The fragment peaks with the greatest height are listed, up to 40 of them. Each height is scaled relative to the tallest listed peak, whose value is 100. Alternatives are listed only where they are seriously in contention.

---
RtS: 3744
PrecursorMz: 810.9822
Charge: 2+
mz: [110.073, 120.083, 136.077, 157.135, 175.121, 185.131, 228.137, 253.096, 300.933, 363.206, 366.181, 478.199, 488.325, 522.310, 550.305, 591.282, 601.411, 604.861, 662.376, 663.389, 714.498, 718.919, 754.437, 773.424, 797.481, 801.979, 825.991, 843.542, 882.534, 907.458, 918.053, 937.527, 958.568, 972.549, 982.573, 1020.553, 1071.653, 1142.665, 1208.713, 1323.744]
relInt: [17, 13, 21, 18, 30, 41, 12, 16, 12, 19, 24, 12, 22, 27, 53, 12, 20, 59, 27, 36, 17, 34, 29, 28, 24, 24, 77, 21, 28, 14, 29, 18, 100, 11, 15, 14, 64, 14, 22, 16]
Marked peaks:
* 175.121 = y1 +R
* 488.325 = y4 +SII
* 601.411 = y5 +I
* 714.498 = y6 +I
* 843.542 = y7 +E
* 958.568 = y8 +D
* 1071.653 = y9 +I
* 1208.713 = y10 +H
* 604.861 = y10 2+
* 1323.744 = y11 +D
* 662.376 = y11 2+
* 718.919 = y12 2+ +L
* 754.437 = y13 2+ +A
* 185.131 = b2 +IA
* 550.305 = b5 +LDH
* 663.389 = b6 +I
* 907.458 = b8 +DE
* 1020.553 = b9 +I
* 157.135 = a2
* 522.310 = a5
* 801.979 = prec-H2O 2+
* 253.096 = int(DH)
* 366.181 = int(LDH)
* 110.073 = immonium H
First choice: IALDHIDEIISIIR, almost certain, 99%
Modifications: none
Elemental formula: C73H125N19O22
Theoretical neutral mass: 1619.9247 Da
Intensity explained: 68%
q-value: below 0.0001
Precursor neutral mass: 1619.950 Da
Residues the ladder does not order: S11-I13

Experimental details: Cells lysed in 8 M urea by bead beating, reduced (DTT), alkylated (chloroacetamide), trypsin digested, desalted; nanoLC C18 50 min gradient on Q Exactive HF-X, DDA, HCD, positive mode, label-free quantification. Conditions of this sample: material: bacterial cells; medium: meat simulation medium; time: exponential growth phase. Digestion protease: trypsin. MS instrument: Q Exactive HF-X | fragmentation: HCD.